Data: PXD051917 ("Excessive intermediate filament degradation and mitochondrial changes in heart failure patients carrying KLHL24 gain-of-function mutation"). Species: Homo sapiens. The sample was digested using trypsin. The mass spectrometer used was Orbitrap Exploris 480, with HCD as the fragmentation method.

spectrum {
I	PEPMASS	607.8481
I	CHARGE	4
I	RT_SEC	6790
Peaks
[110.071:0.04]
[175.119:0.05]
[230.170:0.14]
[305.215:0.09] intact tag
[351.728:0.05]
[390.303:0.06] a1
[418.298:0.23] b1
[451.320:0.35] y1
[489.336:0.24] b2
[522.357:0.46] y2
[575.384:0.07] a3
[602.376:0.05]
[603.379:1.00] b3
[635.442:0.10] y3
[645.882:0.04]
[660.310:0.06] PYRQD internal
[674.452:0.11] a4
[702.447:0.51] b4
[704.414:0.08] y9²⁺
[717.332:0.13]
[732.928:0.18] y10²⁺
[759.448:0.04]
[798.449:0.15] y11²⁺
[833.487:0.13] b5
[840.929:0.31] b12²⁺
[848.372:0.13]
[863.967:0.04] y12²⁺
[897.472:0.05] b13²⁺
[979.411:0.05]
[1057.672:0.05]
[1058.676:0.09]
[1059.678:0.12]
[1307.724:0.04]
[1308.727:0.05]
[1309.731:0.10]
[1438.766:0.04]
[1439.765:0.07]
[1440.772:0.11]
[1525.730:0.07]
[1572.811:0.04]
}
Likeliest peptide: [+304.2071]-LANVMMGPYRQDLLAK[+304.2071]
Match confidence: 99%
Modifications: a TMTpro tag on the N-terminus and a TMTpro tag on K16
Chemical formula: C96[13C]14H184N24[15N]4O28S2
Error: +0.2 ppm
Share of listed intensity explained: 74%
Cleavages seen: 11 of 15
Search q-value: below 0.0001
Protein's organism: Homo sapiens
Measured neutral mass: 2427.363 Da